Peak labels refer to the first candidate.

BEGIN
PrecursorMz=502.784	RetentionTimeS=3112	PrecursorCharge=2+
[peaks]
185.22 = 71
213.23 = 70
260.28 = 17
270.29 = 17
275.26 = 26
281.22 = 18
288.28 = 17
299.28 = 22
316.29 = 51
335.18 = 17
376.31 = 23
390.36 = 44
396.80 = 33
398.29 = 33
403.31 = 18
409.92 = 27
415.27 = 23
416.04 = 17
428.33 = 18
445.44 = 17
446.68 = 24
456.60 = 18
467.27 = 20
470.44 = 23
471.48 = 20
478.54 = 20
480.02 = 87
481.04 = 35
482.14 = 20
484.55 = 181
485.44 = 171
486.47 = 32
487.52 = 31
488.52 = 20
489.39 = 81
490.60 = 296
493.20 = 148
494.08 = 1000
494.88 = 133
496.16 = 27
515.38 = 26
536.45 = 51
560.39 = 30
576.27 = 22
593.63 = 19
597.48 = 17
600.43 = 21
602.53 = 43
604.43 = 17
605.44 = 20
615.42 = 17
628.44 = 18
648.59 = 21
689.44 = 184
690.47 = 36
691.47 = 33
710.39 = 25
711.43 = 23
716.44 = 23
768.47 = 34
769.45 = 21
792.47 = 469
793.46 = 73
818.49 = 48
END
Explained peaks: 576.27 y5+ | 792.47 y7+ | 213.23 b2+ | 185.22 a2+ | 494.08 prec-H2O++ | 793.46 y7+ isotope
Putative IDs:
#1 LVTDQLTSK	85%
Modifications: none; Formula: C43H77N11O16; Share of listed intensity explained: 40%; Backbone bonds with an ion: 2 of 8; Residues whose order the peaks leave open: L1-V2, T3-D4, Q5-K9

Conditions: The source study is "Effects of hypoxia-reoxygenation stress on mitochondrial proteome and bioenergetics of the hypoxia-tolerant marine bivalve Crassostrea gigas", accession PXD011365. Species: Magallana gigas. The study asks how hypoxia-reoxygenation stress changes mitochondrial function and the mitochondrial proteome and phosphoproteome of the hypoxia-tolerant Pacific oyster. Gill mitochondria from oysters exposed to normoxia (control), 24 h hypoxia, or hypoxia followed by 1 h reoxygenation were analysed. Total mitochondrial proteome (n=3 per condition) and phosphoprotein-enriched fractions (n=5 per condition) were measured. Recorded for this sample: material: gill mitochondria; extract: phosphoprotein-enriched mitochondrial proteins. Peptides were generated by digestion with trypsin. Ion dissociation was performed by CID. Fragment tolerance: 0.5 m/z.